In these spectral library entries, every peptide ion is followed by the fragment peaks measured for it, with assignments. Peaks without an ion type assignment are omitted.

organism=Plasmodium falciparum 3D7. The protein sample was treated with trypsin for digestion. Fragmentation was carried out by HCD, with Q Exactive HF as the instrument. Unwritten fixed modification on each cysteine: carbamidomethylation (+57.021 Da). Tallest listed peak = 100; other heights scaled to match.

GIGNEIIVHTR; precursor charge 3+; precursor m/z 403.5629
(84.045;12) Imm-E-H2O
(86.097;100) Imm-L/I
(87.056;11) Imm-N
(102.055;17) Imm-E
(110.072;39) Imm-H
(143.118;82) a2
(158.092;6) y1-NH3
(171.113;12) b2
(172.071;19) int(GN)
(175.119;30) y1
(237.134;5) int(VH)
(276.166;5) y2
(301.113;19) int(GNE)
(350.218;6) int(IVH)
(396.196;5) y3-NH3
(413.225;18) y3
(425.257;4) y7-H2O++
(512.292;25) y4
(625.379;39) y5
(738.464;13) y6
(867.498;6) y7
Match probability: 99%

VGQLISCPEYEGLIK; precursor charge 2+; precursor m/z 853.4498
(129.102;17) a2
(130.086;10) y1-NH3
(136.075;10) Imm-Y
(147.113;19) y1
(157.098;13) b2
(186.087;20) int(GQ)
(242.148;11) int(QL)
(257.162;10) a3
(260.197;12) y2
(285.155;100) b3
(299.172;24) int(GQL)
(370.244;15) a4
(390.168;9) int(PEY)
(398.239;27) b4
(430.301;16) y4
(722.405;16) y6
(948.501;47) y8
(1108.530;14) y9
(1195.566;61) y10
(1308.644;22) y11
Match probability: 99%

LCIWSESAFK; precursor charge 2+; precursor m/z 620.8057
(86.097;100) Imm-L/I
(120.081;28) Imm-F
(129.102;20) y1-H2O
(130.086;16) y1-NH3
(133.044;8) Imm-C(cam)
(147.112;17) y1
(159.091;15) Imm-W
(246.127;39) a2
(274.121;53) b2
(294.181;11) y2
(452.249;9) y4
(668.321;18) y6
(854.400;28) y7
(967.483;14) y8
Match probability: 99%

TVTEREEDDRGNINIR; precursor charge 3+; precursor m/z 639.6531
(158.093;6) y1-NH3
(173.128;68) a2
(175.119;46) y1
(201.122;9) b2
(228.133;7) int(NI)
(421.751;36) y7++
(479.265;100) y8++
(515.325;7) y4
(536.779;7) y9++
(686.394;20) y6
(716.359;7) b6
(735.351;10) y12-NH3++
(815.373;10) b14++
(845.395;7) b7
(850.404;18) y14-NH3++
(960.424;63) b8
(1075.456;14) b9
Match probability: 99%

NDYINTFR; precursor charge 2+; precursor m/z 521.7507
(74.061;6) Imm-T
(86.097;100) Imm-L/I
(87.056;22) a1
(88.040;32) Imm-D
(112.087;8) Imm-R-NH3
(120.081;37) Imm-F
(136.075;73) Imm-Y
(158.092;12) y1-NH3
(175.119;45) y1
(202.082;26) a2
(212.067;5) b2-H2O
(213.050;5) b2-NH3
(230.076;45) b2
(305.159;9) y2-NH3
(322.186;13) y2
(376.112;5) b3-NH3
(393.138;22) b3
(406.208;5) y3-NH3
(423.232;12) y3
(519.263;5) y4-H2O
(537.277;64) y4
(633.335;6) y5-NH3
(650.362;58) y5
(813.424;35) y6
(928.447;8) y7
Match probability: 99%

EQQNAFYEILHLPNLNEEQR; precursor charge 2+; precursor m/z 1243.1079
(175.119;7) y1
(240.098;11) b2-H2O
(251.149;6) int(LH)
(303.176;13) y2
(432.219;6) y3
(440.183;4) int(FYE)
(553.231;22) b5-H2O
(554.226;6) b5-NH3
(700.296;7) b6-H2O
(982.453;8) y8-NH3
(999.483;100) y8
(1106.489;5) b9-NH3
(1112.569;32) y9
(1249.626;35) y10
(1345.668;7) y11-NH3
(1362.703;21) y11
(1373.656;8) b11
(1475.792;13) y12
(1486.711;11) b12
(1604.834;12) y13
(1767.879;13) y14
(1914.973;7) y15
Match probability: 99%